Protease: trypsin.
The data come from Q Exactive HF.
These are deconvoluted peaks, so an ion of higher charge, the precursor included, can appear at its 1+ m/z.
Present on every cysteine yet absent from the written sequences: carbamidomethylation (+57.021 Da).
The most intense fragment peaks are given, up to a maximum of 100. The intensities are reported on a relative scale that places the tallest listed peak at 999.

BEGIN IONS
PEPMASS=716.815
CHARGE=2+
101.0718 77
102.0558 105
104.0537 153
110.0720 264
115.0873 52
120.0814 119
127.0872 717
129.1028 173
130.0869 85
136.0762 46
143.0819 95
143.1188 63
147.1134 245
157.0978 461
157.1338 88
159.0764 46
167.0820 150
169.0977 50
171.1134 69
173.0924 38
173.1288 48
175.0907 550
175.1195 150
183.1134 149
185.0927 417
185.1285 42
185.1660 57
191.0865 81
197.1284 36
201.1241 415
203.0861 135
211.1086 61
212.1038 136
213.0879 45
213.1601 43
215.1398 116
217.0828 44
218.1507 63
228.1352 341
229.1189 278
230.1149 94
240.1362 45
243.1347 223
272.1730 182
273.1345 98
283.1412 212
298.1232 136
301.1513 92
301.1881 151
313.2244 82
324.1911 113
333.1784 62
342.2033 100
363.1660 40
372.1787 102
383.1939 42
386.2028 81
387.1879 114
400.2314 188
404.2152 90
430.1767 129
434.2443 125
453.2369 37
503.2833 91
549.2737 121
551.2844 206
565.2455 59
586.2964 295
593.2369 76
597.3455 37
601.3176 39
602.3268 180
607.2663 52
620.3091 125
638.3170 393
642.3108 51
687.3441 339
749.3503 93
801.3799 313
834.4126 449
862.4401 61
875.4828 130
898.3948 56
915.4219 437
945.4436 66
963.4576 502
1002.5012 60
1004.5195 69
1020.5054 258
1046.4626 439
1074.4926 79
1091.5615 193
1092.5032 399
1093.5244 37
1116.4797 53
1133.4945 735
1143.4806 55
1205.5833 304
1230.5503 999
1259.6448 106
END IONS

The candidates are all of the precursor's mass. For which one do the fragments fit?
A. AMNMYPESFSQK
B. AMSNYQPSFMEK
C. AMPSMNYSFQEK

Pick C, AMPSMNYSFQEK. Matched b and y ions: 3 for A, 3 for B and 10 for C.

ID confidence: very high, 99%
Peak identities: 101.07 [imm. Q]; 102.06 [imm. E]; 104.05 [imm. M]; 120.08 [imm. F]; 129.10 [y1-H2O]; 130.09 [y1-NH3]; 136.08 [imm. Y]; 147.11 [y1]; 175.09 [a2]; 203.09 [b2]; 363.17 [int SFQ]; 386.20 [y3-H2O]; 387.19 [y3-NH3]; 404.22 [y3]; 430.18 [int PSMN]; 551.28 [y4]; 593.24 [int PSMNY]; 607.27 [y10-NH3++]; 620.31 [y5-H2O]; 638.32 [y5]; 801.38 [y6]; 898.39 [y7-NH3]; 915.42 [y7]; 1046.46 [y8]; 1116.48 [y9-NH3]; 1133.49 [y9]; 1230.55 [y10]